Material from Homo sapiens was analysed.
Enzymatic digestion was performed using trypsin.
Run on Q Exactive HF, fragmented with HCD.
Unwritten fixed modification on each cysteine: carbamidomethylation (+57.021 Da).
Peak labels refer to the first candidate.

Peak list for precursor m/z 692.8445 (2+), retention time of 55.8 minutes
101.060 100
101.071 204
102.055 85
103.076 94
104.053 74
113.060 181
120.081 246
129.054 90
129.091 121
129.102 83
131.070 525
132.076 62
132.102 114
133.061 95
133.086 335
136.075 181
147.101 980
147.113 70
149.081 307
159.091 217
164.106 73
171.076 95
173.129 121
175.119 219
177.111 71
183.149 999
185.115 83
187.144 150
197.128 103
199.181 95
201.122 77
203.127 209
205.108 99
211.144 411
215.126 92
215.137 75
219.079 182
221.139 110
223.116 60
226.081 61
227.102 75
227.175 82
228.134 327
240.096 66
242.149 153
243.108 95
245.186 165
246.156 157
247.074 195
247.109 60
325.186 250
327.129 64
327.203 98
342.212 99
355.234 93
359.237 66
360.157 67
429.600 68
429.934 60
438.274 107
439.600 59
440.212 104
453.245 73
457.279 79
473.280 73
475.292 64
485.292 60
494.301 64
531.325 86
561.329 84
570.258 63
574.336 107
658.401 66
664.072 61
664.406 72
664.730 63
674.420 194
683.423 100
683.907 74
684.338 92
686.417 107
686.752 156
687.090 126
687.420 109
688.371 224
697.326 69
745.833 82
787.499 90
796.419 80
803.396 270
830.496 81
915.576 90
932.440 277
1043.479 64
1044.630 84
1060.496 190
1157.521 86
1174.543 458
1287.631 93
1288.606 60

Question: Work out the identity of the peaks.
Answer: immonium Q = 101.071, immonium E = 102.055, y1 = 175.119, a2 = 183.149, b2 = 211.144, y2 = 246.156, b3 = 325.186, y3-NH3 = 342.212, y3 = 359.237, b4 = 453.245, y4 = 473.280, y5 = 574.336, precursor-NH3++ = 684.338, y6 = 688.371, b6 = 697.326, y7 = 803.396, y8 = 932.440, y9-NH3 = 1043.479, y9 = 1060.496, y10-NH3 = 1157.521, y10 = 1174.543, y11 = 1287.631

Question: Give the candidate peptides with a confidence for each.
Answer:
* PLNQEDNTNLAR, confident, 99%

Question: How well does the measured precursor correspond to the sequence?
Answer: The calculated m/z is 692.8444, so the error is +0.1 ppm.

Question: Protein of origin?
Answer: Protein arginine N-methyltransferase 5 (PRMT5, O14744), residues 125 to 136.